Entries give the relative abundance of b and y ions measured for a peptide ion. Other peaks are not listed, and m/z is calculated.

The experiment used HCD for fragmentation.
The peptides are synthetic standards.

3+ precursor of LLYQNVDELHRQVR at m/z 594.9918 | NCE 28
175.119 0.013 <y1>, 227.175 0.157 <b2>
274.187 0.002 <y2>, 279.677 0.002 <y4²⁺>
348.207 0.004 <y5²⁺>, 390.239 0.013 <b3>
402.246 0.003 <y3>, 404.749 0.011 <y6²⁺>
469.270 0.070 <y7²⁺>, 518.297 0.005 <b4>
526.783 0.051 <y8²⁺>, 576.318 0.060 <y9²⁺>
632.340 0.003 <b5>, 633.339 0.304 <y10²⁺>
695.406 0.001 <y5>, 697.368 0.271 <y11²⁺>
731.409 0.002 <b6>, 755.394 0.001 <b12²⁺>
778.900 1.000 <y12²⁺>, 808.490 0.002 <y6>
835.442 0.144 <y13²⁺>, 846.436 0.001 <b7>
937.533 0.002 <y7>

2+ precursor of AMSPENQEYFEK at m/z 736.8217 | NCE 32
147.113 0.172 <y1>, 203.085 0.474 <b2>
276.155 0.119 <y2>, 290.117 0.141 <b3>
423.224 0.208 <y3>, 586.287 0.227 <y4>
592.267 1.000 <y9²⁺>, 635.783 0.220 <y10²⁺>
715.330 0.201 <y5>, 843.388 0.131 <y6>
957.431 0.477 <y7>, 1086.474 0.324 <y8>
1183.527 0.578 <y9>, 1270.559 0.321 <y10>

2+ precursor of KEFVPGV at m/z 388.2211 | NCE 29
118.086 0.243 <y1>, 175.108 0.118 <y2>
252.644 0.001 <b4²⁺>, 258.145 0.245 <b2>
272.160 1.000 <y3>, 301.171 0.014 <b5²⁺>
329.682 0.003 <b6²⁺>, 371.229 0.030 <y4>
405.213 0.087 <b3>, 504.282 0.680 <b4>
601.334 0.024 <b5>, 658.356 0.230 <b6>

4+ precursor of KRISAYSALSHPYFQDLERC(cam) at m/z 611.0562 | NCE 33
179.048 0.873 <y1>, 243.163 0.055 <b4²⁺>
278.682 0.211 <b5²⁺>, 285.203 0.090 <b2>
289.142 0.116 <y4²⁺>, 335.150 0.485 <y2>
360.214 0.428 <b6²⁺>, 398.287 0.045 <b3>
403.730 0.245 <b7²⁺>, 405.560 0.109 <b11³⁺>
410.685 0.026 <y6²⁺>, 437.910 0.021 <b12³⁺>
439.248 0.259 <b8²⁺>, 464.192 0.880 <y3>
484.219 0.013 <y7²⁺>, 492.265 0.111 <b13³⁺>
495.790 0.064 <b9²⁺>, 556.357 0.621 <b5>
577.276 0.874 <y4>, 607.836 0.478 <b11²⁺>
614.277 0.368 <y9²⁺>, 622.316 0.020 <b16³⁺>
656.362 0.102 <b12²⁺>, 682.806 0.181 <y10²⁺>
692.303 1.000 <y5>, 719.420 0.304 <b6>
726.322 0.163 <y11²⁺>, 737.894 0.328 <b13²⁺>
782.864 0.227 <y12²⁺>, 811.428 0.252 <b14²⁺>
818.383 0.310 <y13²⁺>, 820.362 0.296 <y6>
861.899 0.476 <y14²⁺>, 877.489 0.122 <b8>
932.971 0.120 <b16²⁺>, 943.431 0.045 <y15²⁺>
967.430 0.336 <y7>, 990.573 0.041 <b9>
1077.605 0.067 <b10>, 1130.494 0.122 <y8>
1214.664 0.038 <b11>, 1227.546 0.302 <y9>

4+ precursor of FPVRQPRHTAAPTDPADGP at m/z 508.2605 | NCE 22
116.071 0.378 <y1>, 173.092 0.379 <y2>
288.119 0.100 <y3>, 373.877 0.010 <b9³⁺>
397.556 0.049 <b10³⁺>, 421.235 0.167 <b11³⁺>
456.209 0.036 <y5>, 487.269 0.042 <b13³⁺>
509.788 0.011 <b8²⁺>, 525.611 0.659 <b14³⁺>
557.962 0.323 <b15³⁺>, 560.312 0.011 <b9²⁺>
581.641 0.154 <b16³⁺>, 595.831 0.110 <b10²⁺>
619.983 0.384 <b17³⁺>, 631.349 0.578 <b11²⁺>
638.990 0.253 <b18³⁺>, 730.399 0.099 <b13²⁺>
787.913 1.000 <b14²⁺>, 836.439 0.017 <b15²⁺>
871.958 0.015 <b16²⁺>

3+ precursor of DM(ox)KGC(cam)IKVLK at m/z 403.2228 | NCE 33
147.113 1.000 <y1>, 260.197 0.397 <y2>
263.070 0.118 <b2>, 300.726 0.039 <y5²⁺>
359.265 0.304 <y3>, 380.741 0.062 <y6²⁺>
391.165 0.017 <b3>, 409.252 0.673 <y7²⁺>
448.186 0.027 <b4>, 473.299 0.695 <y8²⁺>
474.736 0.089 <b8²⁺>, 487.360 0.236 <y4>
531.278 0.040 <b9²⁺>, 546.817 0.092 <y9²⁺>
600.444 0.104 <y5>, 608.217 0.080 <b5>
721.301 0.072 <b6>, 760.475 0.040 <y6>
817.496 0.150 <y7>, 849.396 0.028 <b7>

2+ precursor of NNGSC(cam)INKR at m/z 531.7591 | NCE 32
175.119 1.000 <y1>, 229.093 0.247 <b2>
286.115 0.096 <b3>, 303.214 0.182 <y2>
389.205 0.099 <y6²⁺>, 417.257 0.308 <y3>
417.716 0.399 <y7²⁺>, 474.738 0.496 <y8²⁺>
530.341 0.184 <y4>, 690.372 0.312 <y5>
777.404 0.335 <y6>, 834.425 0.956 <y7>

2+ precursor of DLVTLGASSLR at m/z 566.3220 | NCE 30
175.119 0.062 <y1>, 229.118 0.583 <b2>
288.203 0.014 <y2>, 328.187 0.137 <b3>
352.208 0.026 <y7²⁺>, 375.235 0.037 <y3>
402.732 0.005 <y8²⁺>, 429.234 0.122 <b4>
452.267 0.012 <y9²⁺>, 462.267 0.101 <y4>
533.304 0.128 <y5>, 542.318 0.017 <b5>
590.326 1.000 <y6>, 599.340 0.011 <b6>
670.377 0.004 <b7>, 703.410 0.368 <y7>
804.457 0.833 <y8>, 903.526 0.176 <y9>

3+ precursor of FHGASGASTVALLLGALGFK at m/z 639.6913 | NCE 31
147.113 0.115 <y1>, 268.166 0.039 <y5²⁺>
285.135 0.051 <b2>, 294.181 0.092 <y2>
351.203 0.188 <y3>, 353.218 0.028 <y7²⁺>
408.685 0.026 <b9²⁺>, 458.220 0.272 <b10²⁺>
464.287 0.112 <y4>, 493.738 0.479 <b11²⁺>
535.324 0.103 <y5>, 550.280 0.158 <b12²⁺>
592.345 1.000 <y6>, 606.822 0.088 <b13²⁺>
628.284 0.110 <b7>, 705.429 0.717 <y7>
715.316 0.030 <b8>, 816.363 0.226 <b9>
818.513 0.432 <y8>, 915.432 0.115 <b10>
931.598 0.252 <y9>, 986.469 0.452 <b11>
1002.635 0.280 <y10>, 1099.553 0.209 <b12>
1101.703 0.033 <y11>